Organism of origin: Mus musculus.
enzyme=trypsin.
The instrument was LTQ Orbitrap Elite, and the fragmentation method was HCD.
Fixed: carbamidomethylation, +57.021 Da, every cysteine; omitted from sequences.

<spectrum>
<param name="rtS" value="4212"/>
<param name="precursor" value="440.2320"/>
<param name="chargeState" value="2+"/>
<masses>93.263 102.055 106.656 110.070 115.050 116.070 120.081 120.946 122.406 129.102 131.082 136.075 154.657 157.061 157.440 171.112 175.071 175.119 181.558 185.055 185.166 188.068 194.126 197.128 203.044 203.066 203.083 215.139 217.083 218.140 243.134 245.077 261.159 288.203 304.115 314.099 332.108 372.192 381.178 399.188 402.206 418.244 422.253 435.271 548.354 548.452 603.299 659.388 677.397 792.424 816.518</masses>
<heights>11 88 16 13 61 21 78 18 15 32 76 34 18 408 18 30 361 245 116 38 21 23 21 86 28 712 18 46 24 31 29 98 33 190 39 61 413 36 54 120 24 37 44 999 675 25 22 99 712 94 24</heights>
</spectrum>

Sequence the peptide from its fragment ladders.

From precursor m/z 440.2320 and charge 2+, the neutral mass comes to 878.449 Da.

y series (read from the C-terminus; start 19.018, water plus a proton):
y1 175.119: +156.101 = R
y2 288.203: +113.084 = L/I
y3 435.271: +147.068 = F
y4 548.354: +113.083 = L/I
y5 677.397: +129.043 = E
y6 792.424: +115.027 = D
Difference between MH+ and the last y ion: 87.03 = S

b-ion series, N-terminus onward, starting at 1.007 (a proton):
b2 203.066: +202.059 = possibly A + M, or D + S
b3 332.108: +129.042 = E

We match the spectrum to SDEIFLR, calculated mass 878.450 Da. The mass differences alone cannot distinguish L from I.

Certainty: very strong, 99%
Fragment matches: 175.12 is y1 | 288.20 is y2 | 435.27 is y3 | 548.35 is y4 | 677.40 is y5 | 792.42 is y6 | 203.07 is b2 | 332.11 is b3 | 418.24 is y3-NH3 | 659.39 is y5-H2O | 185.06 is b2-H2O | 314.10 is b3-H2O | 175.07 is a2 | 304.12 is a3 | 215.14 is internal-EI-CO | 217.08 is internal-DE-CO | 243.13 is internal-EI | 245.08 is internal-DE | 261.16 is internal-IF | 102.06 is imm. E | 120.08 is imm. F